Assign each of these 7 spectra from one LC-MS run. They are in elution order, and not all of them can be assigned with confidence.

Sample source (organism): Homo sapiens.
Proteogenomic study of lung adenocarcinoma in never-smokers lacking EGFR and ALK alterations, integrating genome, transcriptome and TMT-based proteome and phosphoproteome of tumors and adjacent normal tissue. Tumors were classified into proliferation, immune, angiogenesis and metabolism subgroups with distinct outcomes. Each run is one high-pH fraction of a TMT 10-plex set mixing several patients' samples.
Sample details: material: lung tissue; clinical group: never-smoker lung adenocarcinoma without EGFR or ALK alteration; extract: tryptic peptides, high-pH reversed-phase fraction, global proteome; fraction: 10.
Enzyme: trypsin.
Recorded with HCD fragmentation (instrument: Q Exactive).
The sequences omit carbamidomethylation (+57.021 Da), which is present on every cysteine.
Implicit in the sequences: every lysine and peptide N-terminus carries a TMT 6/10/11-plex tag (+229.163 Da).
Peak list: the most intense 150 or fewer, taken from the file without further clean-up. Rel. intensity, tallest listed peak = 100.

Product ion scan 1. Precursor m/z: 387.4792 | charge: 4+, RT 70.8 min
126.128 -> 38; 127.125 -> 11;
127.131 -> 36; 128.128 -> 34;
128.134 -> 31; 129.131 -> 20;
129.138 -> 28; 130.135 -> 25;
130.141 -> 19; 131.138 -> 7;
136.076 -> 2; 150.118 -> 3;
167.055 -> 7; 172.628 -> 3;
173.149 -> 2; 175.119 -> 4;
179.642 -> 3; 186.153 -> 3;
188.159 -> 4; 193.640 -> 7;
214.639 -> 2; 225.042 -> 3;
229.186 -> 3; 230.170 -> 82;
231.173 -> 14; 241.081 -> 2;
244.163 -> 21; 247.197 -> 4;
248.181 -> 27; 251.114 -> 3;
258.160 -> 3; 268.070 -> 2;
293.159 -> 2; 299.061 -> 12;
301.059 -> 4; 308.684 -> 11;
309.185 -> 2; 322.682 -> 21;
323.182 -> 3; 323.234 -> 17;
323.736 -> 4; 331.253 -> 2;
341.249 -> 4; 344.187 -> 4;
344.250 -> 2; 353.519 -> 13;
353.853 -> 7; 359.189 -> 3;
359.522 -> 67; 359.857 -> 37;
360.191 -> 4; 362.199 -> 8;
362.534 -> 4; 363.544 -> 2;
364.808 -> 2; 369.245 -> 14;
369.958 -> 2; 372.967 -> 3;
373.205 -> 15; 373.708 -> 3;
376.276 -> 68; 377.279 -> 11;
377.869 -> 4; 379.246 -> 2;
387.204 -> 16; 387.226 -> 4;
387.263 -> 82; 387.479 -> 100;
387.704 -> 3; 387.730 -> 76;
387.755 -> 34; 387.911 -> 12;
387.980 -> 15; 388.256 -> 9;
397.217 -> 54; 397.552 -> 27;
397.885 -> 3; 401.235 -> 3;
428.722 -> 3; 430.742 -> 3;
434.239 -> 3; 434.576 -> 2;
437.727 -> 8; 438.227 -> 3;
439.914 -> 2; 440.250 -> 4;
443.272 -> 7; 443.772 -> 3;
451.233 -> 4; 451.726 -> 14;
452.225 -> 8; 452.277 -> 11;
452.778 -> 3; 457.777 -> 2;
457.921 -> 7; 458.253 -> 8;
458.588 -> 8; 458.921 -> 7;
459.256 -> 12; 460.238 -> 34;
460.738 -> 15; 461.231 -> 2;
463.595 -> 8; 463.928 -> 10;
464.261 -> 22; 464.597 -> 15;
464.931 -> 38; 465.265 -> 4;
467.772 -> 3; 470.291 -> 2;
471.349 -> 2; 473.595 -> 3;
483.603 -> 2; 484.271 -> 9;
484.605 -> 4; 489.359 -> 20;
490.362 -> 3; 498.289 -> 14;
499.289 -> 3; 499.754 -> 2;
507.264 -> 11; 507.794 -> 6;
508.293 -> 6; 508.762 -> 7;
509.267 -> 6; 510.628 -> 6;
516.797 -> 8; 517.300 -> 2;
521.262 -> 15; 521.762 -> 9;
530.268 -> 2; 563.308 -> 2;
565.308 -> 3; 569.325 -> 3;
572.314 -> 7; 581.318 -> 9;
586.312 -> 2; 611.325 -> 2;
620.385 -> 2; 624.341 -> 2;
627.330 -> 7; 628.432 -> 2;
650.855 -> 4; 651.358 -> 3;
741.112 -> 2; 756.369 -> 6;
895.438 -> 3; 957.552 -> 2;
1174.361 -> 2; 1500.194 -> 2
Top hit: REEEERIK
Est. probability: 0.95
Mods: only the fixed ones | Intensity explained: 50% | From protein: Eukaryotic translation initiation factor 5B (EIF5B, O60841) | Order not shown by the fragments: none
Fragment annotation: y1 at 376.276, y2 at 489.359, y3^2 at 323.234, y5^2 at 452.277, y6^2 at 516.797, y7^2 at 581.318, b1^2 at 193.640, b2^2 at 258.160, b3^2 at 322.682, b5^2 at 451.726, b6^3 at 353.519, b7^2 at 586.312, y2-H2O at 471.349, y3-NH3 at 628.432, y4-NH3^2 at 379.246, y5-H2O^2 at 443.272, y6-H2O^2 at 507.794, y7-H2O^2 at 572.314, b2-NH3 at 498.289, b3-NH3 at 627.330, b4-NH3 at 756.369, b6-NH3^2 at 521.262, precursor^4 at 387.479, cleaved tag at 230.170, reporter ion at 126.128, reporter ion at 127.125, reporter ion at 127.131, reporter ion at 128.128, reporter ion at 128.134, reporter ion at 129.131, reporter ion at 129.138, reporter ion at 130.135, reporter ion at 130.141, reporter ion at 131.138, cleaved tag iso1 at 231.173, b3^2 iso1 at 323.182, y3^2 iso1 at 323.736, b6^3 iso1 at 353.853, y1 iso1 at 377.279, precursor^4 iso1 at 387.730, precursor^4 iso2 at 387.980, y5-H2O^2 iso1 at 443.772, b5^2 iso1 at 452.225, y5^2 iso1 at 452.778, y2 iso1 at 490.362, b2-NH3 iso1 at 499.289, y6-H2O^2 iso1 at 508.293, y6^2 iso1 at 517.300, b6-NH3^2 iso1 at 521.762

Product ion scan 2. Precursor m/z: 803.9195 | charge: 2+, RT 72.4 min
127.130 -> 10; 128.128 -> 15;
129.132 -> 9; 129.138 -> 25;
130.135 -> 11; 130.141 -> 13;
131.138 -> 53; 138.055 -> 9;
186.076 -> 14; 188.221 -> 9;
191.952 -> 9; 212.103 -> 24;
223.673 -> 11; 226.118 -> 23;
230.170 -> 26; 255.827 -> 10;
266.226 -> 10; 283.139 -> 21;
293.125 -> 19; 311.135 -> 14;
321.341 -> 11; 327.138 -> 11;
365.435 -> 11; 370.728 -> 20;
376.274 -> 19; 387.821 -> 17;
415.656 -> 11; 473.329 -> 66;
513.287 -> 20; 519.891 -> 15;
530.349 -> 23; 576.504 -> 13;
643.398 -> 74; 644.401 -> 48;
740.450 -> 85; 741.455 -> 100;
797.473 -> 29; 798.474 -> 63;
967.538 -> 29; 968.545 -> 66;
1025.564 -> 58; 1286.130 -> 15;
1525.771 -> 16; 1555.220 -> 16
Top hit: unassigned

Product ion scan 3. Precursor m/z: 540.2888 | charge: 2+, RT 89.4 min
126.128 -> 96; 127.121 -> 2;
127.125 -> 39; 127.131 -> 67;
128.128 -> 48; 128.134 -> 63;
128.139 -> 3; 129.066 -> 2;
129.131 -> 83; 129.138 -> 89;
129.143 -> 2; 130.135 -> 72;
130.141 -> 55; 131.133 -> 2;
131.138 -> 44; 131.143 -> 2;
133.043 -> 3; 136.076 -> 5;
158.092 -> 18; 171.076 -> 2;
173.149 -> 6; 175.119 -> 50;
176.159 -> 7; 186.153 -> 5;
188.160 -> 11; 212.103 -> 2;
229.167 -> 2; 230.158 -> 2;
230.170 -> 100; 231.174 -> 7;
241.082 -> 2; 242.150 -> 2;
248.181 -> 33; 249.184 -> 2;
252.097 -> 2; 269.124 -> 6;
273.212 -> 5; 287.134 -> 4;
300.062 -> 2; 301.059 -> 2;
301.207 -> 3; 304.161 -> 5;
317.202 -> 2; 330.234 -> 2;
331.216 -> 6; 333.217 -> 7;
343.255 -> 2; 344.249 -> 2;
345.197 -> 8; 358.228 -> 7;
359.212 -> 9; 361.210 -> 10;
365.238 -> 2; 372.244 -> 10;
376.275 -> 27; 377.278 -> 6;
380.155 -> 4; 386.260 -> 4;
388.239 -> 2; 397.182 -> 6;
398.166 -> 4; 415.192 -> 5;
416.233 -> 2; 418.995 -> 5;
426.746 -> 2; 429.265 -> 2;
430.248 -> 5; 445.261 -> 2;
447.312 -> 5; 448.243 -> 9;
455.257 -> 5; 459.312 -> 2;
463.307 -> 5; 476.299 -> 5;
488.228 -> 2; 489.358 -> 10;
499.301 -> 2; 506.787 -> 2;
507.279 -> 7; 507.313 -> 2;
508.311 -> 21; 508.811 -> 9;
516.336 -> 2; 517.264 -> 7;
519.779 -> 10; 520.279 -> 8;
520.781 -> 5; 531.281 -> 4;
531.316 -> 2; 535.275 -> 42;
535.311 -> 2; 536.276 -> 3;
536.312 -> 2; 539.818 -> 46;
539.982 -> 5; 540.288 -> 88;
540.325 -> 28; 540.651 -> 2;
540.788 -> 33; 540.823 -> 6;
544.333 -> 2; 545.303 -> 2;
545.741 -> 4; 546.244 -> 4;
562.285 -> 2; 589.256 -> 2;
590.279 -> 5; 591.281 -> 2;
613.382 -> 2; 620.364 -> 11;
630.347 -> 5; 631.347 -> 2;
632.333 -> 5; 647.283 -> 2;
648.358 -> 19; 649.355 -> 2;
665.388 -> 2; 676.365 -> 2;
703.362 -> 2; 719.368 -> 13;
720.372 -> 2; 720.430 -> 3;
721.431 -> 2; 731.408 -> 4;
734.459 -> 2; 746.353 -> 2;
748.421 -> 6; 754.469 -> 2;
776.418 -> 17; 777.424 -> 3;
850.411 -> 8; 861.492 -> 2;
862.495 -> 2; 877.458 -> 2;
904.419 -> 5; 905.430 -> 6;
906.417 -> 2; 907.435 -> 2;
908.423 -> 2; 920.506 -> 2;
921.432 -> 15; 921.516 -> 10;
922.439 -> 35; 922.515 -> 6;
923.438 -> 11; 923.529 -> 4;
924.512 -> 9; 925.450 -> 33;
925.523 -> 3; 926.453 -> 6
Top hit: MSSLQER
Est. probability: 0.80
Fragment annotation: y1 at 175.119, y2 at 304.161, y4 at 545.303, y5 at 632.333, y6 at 719.368, b1 at 361.210, b2 at 448.243, b3 at 535.275, b4 at 648.358, b5 at 776.418, y1-NH3 at 158.092, y2-NH3 at 287.134, y3-NH3 at 415.192, b3-H2O at 517.264, b4-H2O at 630.347, a1 at 333.217, a3 at 507.279, a4 at 620.364, a5 at 748.421, precursor-H2O^2 at 531.281, precursor^2 at 540.288, cleaved tag at 230.170, reporter ion at 126.128, reporter ion at 127.121, reporter ion at 127.125, reporter ion at 127.131, reporter ion at 128.128, reporter ion at 128.134, reporter ion at 128.139, reporter ion at 129.131, reporter ion at 129.138, reporter ion at 129.143, reporter ion at 130.135, reporter ion at 130.141, reporter ion at 131.133, reporter ion at 131.138, reporter ion at 131.143, cleaved tag iso1 at 231.174, b3 iso1 at 536.276, precursor^2 iso1 at 540.788, b4-H2O iso1 at 631.347, b4 iso1 at 649.355, y6 iso1 at 720.372, b5 iso1 at 777.424

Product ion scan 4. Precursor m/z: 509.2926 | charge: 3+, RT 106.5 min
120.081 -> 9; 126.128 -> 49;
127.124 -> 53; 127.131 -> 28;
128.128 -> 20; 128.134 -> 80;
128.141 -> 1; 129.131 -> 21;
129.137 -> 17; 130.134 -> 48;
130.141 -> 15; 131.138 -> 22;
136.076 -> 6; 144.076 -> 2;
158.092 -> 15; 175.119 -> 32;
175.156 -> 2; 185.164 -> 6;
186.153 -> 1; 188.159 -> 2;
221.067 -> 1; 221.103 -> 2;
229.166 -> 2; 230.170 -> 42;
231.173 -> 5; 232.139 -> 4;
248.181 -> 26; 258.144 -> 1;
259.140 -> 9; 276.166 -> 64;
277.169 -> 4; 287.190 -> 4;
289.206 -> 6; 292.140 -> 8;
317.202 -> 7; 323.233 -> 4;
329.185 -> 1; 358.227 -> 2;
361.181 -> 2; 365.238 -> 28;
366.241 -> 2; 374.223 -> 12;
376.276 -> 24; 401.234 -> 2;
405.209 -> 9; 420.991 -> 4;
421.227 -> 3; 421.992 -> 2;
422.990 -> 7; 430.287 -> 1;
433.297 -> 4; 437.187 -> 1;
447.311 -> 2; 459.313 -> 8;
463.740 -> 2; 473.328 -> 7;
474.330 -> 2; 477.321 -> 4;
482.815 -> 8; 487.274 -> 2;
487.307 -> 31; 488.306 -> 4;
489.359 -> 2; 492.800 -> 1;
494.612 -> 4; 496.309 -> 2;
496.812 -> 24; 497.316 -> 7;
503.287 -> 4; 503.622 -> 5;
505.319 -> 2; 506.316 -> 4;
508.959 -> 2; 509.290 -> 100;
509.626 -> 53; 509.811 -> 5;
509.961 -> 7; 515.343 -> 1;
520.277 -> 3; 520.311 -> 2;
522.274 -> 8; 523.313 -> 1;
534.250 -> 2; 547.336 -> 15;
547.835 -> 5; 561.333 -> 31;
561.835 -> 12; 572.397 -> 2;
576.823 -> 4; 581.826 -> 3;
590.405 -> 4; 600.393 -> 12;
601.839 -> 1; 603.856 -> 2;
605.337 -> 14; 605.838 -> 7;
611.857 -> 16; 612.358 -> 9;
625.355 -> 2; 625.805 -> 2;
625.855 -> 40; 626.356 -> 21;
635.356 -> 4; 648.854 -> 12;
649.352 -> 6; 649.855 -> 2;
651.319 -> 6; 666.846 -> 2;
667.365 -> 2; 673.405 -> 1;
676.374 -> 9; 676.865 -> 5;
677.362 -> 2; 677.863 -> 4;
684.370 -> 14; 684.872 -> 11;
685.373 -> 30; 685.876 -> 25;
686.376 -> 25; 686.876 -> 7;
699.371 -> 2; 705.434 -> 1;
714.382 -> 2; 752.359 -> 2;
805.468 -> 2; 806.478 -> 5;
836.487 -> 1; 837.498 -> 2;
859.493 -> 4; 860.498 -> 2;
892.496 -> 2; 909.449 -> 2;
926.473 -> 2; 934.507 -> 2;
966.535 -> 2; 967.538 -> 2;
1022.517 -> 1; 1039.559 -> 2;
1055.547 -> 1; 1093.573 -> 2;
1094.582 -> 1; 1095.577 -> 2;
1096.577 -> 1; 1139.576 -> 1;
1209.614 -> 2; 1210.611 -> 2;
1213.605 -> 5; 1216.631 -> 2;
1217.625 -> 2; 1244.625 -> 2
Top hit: no peptide assigned

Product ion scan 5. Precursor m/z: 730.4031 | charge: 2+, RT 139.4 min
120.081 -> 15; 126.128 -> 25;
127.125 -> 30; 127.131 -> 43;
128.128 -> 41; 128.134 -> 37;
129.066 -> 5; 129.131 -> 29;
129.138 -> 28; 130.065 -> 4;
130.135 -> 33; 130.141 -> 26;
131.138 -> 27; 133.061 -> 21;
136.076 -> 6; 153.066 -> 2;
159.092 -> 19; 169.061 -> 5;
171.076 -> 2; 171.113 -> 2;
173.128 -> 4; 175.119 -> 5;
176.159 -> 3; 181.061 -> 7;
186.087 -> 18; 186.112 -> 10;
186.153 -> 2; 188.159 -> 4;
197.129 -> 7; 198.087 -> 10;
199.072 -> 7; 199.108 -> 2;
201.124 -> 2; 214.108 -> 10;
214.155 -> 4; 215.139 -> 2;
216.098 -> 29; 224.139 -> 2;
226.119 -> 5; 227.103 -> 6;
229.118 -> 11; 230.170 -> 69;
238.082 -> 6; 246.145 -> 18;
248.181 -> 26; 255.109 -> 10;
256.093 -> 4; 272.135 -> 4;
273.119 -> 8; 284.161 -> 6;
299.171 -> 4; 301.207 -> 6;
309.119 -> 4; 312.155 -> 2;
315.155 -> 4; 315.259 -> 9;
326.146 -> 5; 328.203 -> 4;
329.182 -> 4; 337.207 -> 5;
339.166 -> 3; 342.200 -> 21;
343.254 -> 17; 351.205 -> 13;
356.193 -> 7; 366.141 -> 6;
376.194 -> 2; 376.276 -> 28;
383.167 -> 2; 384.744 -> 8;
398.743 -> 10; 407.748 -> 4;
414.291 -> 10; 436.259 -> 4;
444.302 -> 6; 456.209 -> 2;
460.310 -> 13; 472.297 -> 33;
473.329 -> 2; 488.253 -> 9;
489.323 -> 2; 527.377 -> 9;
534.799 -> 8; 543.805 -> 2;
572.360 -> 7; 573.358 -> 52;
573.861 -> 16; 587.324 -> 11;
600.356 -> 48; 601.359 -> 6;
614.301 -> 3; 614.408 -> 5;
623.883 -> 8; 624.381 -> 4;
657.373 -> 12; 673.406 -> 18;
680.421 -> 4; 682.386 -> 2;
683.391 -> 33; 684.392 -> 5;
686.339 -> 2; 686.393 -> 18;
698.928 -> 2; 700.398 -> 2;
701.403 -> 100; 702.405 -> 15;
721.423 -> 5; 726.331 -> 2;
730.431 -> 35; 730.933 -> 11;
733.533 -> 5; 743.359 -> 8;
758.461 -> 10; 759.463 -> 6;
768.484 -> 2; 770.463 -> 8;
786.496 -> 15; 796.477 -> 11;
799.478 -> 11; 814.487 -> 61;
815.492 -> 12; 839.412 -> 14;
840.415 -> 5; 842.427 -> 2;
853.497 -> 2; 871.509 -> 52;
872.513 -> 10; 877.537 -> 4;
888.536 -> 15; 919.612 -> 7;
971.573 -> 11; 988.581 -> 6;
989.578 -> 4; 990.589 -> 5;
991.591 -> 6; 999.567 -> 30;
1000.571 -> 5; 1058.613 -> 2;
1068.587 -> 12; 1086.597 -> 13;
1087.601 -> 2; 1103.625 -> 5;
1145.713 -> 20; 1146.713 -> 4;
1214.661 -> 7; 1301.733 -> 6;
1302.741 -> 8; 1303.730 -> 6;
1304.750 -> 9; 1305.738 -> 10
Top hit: LEQTLGQSQLN
Est. probability: 0.99
Mods: only the fixed ones | Intensity explained: 55% | From protein: Sodium/hydrogen exchanger 9 (SLC9A9, Q8IVB4) | Order not shown by the fragments: none
Fragment annotation: y1 at 133.061, y2 at 246.145, b1 at 343.254, b2 at 472.297, b3 at 600.356, b4 at 701.403, b5 at 814.487, b6 at 871.509, b7 at 999.567, b8 at 1086.597, b9 at 1214.661, y2-NH3 at 229.118, y3-H2O at 356.193, b4-H2O at 683.391, b5-H2O at 796.477, b6-H2O at 853.497, b8-H2O at 1068.587, a1 at 315.259, a2 at 444.302, a3 at 572.360, a4 at 673.406, a5 at 786.496, a7 at 971.573, internal GQS-H2O at 255.109, internal GQS at 273.119, internal LGQ at 299.171, internal SQL at 329.182, cleaved tag at 230.170, reporter ion at 126.128, reporter ion at 127.125, reporter ion at 127.131, reporter ion at 128.128, reporter ion at 128.134, reporter ion at 129.131, reporter ion at 129.138, reporter ion at 130.135, reporter ion at 130.141, reporter ion at 131.138, b3 iso1 at 601.359, b4-H2O iso1 at 684.392, b4 iso1 at 702.405, b5 iso1 at 815.492, b6 iso1 at 872.513, b7 iso1 at 1000.571, b8 iso1 at 1087.601

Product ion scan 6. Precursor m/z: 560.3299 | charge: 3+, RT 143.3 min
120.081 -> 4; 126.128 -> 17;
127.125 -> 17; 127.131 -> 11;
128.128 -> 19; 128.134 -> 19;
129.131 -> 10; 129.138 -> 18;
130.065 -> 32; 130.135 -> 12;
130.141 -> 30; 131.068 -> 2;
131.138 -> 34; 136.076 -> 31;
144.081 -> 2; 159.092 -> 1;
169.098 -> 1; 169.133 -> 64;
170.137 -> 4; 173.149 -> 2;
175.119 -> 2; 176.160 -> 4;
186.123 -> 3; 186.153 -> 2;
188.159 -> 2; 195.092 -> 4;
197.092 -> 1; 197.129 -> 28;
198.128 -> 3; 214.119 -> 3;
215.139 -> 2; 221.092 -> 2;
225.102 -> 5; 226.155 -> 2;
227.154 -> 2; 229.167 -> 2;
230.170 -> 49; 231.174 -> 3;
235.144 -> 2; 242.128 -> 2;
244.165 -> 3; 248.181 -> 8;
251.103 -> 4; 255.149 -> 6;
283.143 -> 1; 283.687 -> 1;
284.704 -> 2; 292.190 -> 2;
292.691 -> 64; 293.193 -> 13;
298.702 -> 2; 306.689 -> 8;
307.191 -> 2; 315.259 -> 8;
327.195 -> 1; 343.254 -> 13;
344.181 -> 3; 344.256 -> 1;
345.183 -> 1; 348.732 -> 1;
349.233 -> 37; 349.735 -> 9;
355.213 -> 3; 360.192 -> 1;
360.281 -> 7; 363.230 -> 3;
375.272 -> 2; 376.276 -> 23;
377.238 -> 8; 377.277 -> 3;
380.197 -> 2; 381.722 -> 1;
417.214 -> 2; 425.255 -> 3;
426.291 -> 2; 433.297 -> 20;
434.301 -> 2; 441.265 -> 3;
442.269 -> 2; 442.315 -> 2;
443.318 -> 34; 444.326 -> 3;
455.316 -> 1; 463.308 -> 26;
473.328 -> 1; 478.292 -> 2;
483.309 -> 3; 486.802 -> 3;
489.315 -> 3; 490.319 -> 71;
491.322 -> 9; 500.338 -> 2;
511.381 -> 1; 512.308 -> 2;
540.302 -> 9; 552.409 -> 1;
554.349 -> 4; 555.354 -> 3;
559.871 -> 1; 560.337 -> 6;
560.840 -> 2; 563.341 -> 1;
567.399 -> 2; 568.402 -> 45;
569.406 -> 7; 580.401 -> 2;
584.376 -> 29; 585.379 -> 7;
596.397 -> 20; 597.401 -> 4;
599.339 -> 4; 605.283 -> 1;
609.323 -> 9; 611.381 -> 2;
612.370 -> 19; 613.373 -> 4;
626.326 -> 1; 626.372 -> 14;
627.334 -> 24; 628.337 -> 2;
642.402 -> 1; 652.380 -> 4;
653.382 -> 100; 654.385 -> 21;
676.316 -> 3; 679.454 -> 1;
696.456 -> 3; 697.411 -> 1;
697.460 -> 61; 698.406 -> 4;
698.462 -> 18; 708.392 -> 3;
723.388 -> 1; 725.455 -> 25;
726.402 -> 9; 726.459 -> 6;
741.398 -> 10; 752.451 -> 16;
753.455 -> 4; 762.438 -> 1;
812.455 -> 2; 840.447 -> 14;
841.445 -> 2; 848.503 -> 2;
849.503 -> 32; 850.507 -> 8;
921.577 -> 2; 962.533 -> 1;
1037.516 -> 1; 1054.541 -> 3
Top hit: no reliable match

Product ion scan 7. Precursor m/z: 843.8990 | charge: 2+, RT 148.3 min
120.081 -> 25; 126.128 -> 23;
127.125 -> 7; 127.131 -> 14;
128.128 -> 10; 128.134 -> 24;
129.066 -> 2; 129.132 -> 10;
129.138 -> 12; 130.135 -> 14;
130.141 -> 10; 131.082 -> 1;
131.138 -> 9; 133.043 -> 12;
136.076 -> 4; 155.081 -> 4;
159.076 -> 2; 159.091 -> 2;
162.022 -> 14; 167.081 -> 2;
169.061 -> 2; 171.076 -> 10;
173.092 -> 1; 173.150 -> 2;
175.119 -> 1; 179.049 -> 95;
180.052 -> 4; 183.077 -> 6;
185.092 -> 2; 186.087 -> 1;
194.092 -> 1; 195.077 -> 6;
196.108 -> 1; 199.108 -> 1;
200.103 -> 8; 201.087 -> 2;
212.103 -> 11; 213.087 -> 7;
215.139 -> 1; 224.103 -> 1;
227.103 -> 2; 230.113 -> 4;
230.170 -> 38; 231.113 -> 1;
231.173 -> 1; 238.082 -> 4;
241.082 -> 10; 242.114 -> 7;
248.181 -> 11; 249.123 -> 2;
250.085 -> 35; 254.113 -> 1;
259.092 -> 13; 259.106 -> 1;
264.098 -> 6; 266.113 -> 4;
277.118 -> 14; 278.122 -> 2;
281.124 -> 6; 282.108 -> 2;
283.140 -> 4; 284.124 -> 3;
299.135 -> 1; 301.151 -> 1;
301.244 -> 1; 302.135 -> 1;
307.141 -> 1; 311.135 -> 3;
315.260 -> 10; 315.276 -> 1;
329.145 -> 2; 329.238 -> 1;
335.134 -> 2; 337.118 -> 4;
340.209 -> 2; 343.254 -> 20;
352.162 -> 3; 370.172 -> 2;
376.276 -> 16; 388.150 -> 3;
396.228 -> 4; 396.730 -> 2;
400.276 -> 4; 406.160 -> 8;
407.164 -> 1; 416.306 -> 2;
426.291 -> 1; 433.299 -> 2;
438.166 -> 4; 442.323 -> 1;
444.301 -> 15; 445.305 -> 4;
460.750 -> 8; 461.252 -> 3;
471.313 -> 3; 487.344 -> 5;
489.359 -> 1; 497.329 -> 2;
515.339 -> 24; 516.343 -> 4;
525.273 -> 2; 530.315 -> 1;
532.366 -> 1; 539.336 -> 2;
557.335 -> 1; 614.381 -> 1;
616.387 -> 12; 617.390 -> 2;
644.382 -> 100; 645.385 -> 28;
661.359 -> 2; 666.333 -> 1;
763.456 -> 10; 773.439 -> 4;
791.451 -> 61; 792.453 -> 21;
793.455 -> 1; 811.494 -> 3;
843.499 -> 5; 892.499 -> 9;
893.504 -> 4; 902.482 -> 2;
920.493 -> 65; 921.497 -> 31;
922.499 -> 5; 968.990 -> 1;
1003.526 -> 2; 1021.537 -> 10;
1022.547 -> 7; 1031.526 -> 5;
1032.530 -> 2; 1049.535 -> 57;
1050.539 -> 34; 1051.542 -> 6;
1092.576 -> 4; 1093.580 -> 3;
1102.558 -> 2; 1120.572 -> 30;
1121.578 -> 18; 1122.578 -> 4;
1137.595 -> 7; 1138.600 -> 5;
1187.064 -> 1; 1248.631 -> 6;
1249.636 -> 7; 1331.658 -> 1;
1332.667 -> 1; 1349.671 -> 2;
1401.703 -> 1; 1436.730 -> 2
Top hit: no peptide assigned